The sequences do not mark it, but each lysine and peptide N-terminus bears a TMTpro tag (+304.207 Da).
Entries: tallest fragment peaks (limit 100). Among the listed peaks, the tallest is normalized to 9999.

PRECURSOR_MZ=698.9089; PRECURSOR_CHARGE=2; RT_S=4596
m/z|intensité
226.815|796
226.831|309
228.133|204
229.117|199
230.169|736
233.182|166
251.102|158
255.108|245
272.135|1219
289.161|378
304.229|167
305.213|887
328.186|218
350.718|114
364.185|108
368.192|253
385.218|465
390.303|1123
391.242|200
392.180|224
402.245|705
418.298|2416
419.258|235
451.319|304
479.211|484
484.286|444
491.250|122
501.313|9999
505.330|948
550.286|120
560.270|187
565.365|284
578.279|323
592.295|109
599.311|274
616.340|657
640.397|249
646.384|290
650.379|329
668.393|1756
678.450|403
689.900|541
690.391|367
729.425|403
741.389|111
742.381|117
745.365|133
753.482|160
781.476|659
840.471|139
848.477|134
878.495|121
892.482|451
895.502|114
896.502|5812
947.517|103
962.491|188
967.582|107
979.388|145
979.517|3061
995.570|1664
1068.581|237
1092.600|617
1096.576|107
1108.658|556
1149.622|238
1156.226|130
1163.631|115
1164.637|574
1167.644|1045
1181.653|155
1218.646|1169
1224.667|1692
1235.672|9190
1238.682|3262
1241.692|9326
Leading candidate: ISYIDVLNR
Confidence in the match: 0.99
Modified residues: only the fixed ones; Error: -1.0 ppm; Intensity explained: 52%; Bonds covered: 7 of 8; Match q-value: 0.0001; Protein match: Uridylate kinase (pyrH, Q6MGY5); Position in protein: 184-192; Observed mass: 1395.803 Da
Fragment matches:
m/z 228.133: int(LN)
m/z 229.117: int(ID)
m/z 251.102: int(SY)
m/z 272.135: y_2-NH3
m/z 289.161: y_2
m/z 305.213: cleaved tag
m/z 328.186: int(IDV)
m/z 364.185: int(SYI)
m/z 385.218: y_3-NH3
m/z 390.303: a_1
m/z 392.180: int(YID)
m/z 402.245: y_3
m/z 418.298: b_1
m/z 479.211: int(SYID)
m/z 484.286: y_4-NH3
m/z 491.250: int(YIDV)
m/z 501.313: y_4
m/z 505.330: b_2
m/z 599.311: y_5-NH3
m/z 616.340: y_5
m/z 640.397: a_3
m/z 650.379: b_3-H2O
m/z 668.393: b_3
m/z 689.900: parent-H2O++
m/z 690.391: parent-NH3++
m/z 729.425: y_6
m/z 753.482: a_4
m/z 781.476: b_4
m/z 878.495: b_5-H2O
m/z 892.482: y_7
m/z 896.502: b_5
m/z 962.491: y_8-NH3
m/z 967.582: a_6
m/z 979.517: y_8
m/z 995.570: b_6
m/z 1108.658: b_7

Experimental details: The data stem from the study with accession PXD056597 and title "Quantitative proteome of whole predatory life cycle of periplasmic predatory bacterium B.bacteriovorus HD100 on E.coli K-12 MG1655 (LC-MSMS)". Sample: Bdellovibrio bacteriovorus HD100. Experimental condition: strain: HD100 and K-12 MG1655; material: cell pellet; genotype: wild type; medium: Ca/HEPES buffer. Peptides were produced with trypsin as the protease. Measurements were performed with Orbitrap Fusion Lumos as the instrument.